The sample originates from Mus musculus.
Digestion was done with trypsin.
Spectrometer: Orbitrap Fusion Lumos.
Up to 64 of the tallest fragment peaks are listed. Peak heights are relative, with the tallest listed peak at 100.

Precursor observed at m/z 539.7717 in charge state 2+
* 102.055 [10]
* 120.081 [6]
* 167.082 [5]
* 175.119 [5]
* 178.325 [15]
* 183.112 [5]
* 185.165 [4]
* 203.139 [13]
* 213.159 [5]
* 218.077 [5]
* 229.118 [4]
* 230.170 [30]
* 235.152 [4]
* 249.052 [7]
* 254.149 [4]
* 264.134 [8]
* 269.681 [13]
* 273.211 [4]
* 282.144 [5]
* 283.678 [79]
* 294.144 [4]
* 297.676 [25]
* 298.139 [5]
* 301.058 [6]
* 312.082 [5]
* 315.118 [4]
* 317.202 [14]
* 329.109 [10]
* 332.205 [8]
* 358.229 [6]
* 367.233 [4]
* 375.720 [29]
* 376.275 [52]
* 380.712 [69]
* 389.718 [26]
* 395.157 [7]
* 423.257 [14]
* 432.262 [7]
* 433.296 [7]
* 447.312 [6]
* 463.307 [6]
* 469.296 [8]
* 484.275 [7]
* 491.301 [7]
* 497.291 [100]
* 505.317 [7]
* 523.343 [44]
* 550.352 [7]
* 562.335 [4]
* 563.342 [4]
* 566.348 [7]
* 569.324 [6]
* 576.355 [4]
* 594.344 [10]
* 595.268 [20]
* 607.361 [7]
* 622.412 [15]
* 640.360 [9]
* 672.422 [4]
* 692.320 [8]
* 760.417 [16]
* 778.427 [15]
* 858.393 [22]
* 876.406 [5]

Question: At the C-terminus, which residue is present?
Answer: It is alanine (A).

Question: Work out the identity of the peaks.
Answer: 497.29 b3-H3PO4, 230.17 cleaved tag, 858.39 b6-H2O, 595.27 b3, 778.43 b6-H3PO4, 317.20 b1, 203.14 y2, 594.34 b4-H3PO4, 692.32 b4, 264.13 int(PPS-H2O), 484.28 y5, 876.41 b6, 282.14 int(PPS)

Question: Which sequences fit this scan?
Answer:
- (+229.16)-SPT(+79.97)PPSIA: near certain